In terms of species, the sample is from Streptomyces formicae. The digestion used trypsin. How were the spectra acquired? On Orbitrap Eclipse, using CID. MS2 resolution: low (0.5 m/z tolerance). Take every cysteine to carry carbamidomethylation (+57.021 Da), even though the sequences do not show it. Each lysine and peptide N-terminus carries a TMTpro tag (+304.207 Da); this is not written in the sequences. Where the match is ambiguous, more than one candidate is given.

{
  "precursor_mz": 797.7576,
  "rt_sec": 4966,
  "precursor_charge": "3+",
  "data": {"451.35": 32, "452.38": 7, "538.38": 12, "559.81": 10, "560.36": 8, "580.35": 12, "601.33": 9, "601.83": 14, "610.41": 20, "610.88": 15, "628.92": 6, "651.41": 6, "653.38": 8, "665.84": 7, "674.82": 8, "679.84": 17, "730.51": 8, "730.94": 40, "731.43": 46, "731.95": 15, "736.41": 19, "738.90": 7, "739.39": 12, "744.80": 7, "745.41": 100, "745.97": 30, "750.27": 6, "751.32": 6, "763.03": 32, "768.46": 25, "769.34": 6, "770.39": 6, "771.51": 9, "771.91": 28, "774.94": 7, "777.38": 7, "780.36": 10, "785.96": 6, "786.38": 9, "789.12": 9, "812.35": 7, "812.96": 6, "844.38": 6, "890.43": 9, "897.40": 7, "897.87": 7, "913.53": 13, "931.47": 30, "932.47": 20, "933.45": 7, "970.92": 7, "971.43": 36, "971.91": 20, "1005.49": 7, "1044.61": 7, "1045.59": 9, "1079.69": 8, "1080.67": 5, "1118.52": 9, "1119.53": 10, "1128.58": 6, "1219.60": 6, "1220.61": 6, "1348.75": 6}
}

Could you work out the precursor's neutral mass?
Using (m/z − 1.00728) × 3, the mass is 2390.251 Da.

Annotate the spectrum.
b11^2+ at 730.94, b15^2+ at 971.43, y1 at 451.35, y5 at 931.47, y4 at 768.46, y5 M+1 at 932.47, b9^2+ at 610.41, y5-18 at 913.53, y2 at 538.38, b8^2+ at 559.81, b9-18^2+ at 601.33, b8 at 1118.52, b6 at 890.43, b10^2+ at 674.82, y3 at 653.38, y1 M+1 at 452.38, y6 at 1044.61, b7 at 1005.49, b5 at 777.38, y4 M+1 at 769.34, b9 at 1219.60

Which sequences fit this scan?
GNVSDIDLTQLYDDSK
Match probability: 99%

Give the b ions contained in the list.
b5, b6, b7, b8, b9, b10, b11 and b15.